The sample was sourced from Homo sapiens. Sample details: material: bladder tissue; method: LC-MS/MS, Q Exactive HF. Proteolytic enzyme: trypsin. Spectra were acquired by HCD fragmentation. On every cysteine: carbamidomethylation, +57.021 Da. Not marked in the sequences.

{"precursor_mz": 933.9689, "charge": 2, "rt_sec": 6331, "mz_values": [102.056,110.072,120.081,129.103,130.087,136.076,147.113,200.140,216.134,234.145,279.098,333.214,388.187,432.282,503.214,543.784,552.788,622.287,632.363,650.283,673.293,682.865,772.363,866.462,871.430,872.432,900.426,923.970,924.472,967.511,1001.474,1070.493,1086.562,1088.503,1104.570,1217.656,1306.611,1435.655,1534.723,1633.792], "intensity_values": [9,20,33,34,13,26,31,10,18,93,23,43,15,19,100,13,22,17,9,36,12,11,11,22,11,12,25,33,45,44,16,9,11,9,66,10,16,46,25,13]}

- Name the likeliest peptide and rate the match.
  {"(-17.03)-QLYDFIHTSFAEVVSK": "confident, 99%"}

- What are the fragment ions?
  147.113 is y1, 234.145 is y2, 333.214 is y3, 432.282 is y4, 632.363 is y6, 866.462 is y8, 967.511 is y9, 1104.570 is y10, 552.788 is y10^2, 1217.656 is y11, 682.865 is y12^2, 388.187 is b3, 503.214 is b4, 650.283 is b5, 900.426 is b7, 1001.474 is b8, 1088.503 is b9, 1306.611 is b11, 1435.655 is b12, 1534.723 is b13, 1633.792 is b14, 129.103 is y1-H2O, 130.087 is y1-NH3, 216.134 is y2-H2O, 1086.562 is y10-H2O, 543.784 is y10-H2O^2, 1070.493 is b9-H2O, 622.287 is a5, 872.432 is a7, 279.098 is internal YD, 102.056 is Imm-E, 110.072 is Imm-H, 120.081 is Imm-F, 136.076 is Imm-Y

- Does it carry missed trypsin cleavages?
  The peptide contains none.

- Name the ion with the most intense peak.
  m/z 503.214 is labelled b4, which refers to the first 4 residues (QLYD), charge 1+.

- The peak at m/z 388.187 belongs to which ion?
  m/z 388.187 is identified as b3, representing the first 3 residues (QLY), charge 1+.

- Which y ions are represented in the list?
  y1, y2, y3, y4, y6, y8, y9, y10, y11 and y12.